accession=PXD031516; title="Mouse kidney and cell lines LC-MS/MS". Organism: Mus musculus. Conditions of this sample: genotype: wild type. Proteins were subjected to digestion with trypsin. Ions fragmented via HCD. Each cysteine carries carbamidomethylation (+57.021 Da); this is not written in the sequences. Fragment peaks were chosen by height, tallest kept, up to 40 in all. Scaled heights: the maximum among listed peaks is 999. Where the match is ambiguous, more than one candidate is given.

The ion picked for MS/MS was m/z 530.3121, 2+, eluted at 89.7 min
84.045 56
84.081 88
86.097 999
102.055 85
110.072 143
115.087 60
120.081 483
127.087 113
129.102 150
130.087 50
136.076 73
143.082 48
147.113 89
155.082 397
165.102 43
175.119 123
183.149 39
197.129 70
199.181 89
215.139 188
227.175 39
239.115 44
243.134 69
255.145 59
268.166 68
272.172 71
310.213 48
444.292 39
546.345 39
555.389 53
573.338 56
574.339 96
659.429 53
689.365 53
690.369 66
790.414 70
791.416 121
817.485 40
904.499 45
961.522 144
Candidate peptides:
* LEDFPVIVK (highly likely)
Molecular formula: C51H82N10O14 | Theoretical neutral mass: 1058.6012 Da | Mass error: +8.0 ppm | Matched intensity: 53% | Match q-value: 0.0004 | From protein: Fanconi anemia group D2 protein homolog (Fancd2, Q80V62) | Position in protein: 273-281 | Order not shown by the fragments: L1-E2, D3-F4, P5-V8
Identified fragments:
| m/z | ion |
|---|---|
| 147.113 | y1 |
| 555.389 | y5 |
| 817.485 | y7 |
| 243.134 | b2 |
| 129.102 | y1-H2O |
| 130.087 | y1-NH3 |
| 215.139 | a2 |
| 197.129 | int(PV) |
| 310.213 | int(PVI) |
| 84.045 | imm E-H2O |
| 84.081 | imm K-NH3 |
| 86.097 | imm L/I |
| 102.055 | imm E |
| 120.081 | imm F |